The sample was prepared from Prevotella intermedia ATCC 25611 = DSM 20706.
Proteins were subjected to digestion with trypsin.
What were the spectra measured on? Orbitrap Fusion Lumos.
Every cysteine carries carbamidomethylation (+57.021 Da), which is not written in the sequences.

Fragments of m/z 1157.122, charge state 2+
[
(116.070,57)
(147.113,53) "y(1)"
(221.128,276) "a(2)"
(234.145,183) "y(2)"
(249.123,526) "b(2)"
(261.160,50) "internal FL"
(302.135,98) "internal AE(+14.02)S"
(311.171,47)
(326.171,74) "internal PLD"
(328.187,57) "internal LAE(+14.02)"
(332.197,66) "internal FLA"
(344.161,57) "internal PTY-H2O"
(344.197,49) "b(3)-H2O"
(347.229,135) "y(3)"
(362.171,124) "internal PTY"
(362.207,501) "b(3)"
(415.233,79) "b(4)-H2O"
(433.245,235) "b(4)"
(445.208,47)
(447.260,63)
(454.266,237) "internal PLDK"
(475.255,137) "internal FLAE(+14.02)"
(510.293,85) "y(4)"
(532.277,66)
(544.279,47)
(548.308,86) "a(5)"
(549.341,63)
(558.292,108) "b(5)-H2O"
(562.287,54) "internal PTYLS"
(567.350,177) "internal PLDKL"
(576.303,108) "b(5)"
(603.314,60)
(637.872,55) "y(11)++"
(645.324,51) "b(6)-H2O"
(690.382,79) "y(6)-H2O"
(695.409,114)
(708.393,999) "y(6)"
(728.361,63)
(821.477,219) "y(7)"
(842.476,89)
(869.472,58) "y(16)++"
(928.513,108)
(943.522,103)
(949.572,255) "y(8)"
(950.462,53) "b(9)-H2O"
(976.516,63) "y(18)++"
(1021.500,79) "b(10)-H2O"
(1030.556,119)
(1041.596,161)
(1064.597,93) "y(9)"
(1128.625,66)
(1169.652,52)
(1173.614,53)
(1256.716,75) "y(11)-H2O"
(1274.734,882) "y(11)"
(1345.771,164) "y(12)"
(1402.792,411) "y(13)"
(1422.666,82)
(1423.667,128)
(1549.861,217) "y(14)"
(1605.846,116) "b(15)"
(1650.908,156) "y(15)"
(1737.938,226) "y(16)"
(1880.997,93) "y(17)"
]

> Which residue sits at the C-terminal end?
The residue is lysine (K).

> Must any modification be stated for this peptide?
Yes, it carries methylation on E5.

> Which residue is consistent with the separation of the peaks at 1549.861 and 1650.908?
Peak-to-peak difference 101.047; matches threonine (T), residue mass 101.048.

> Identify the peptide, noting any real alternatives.
TFLAE(+14.02)STFGAPLDKLPTYLSK
Confidence: fairly confident, 90%

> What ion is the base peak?
m/z 708.393 is identified as y(6), representing the last 6 residues (PTYLSK), charge 1+.

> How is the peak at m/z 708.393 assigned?
m/z 708.393 is assigned as y(6), that is, the last 6 residues (PTYLSK), charge 1+.

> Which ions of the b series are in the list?
b2, b3, b4, b5 and b15.

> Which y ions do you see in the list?
y1, y2, y3, y4, y6, y7, y8, y9, y11, y12, y13, y14, y15, y16, y17 and y18.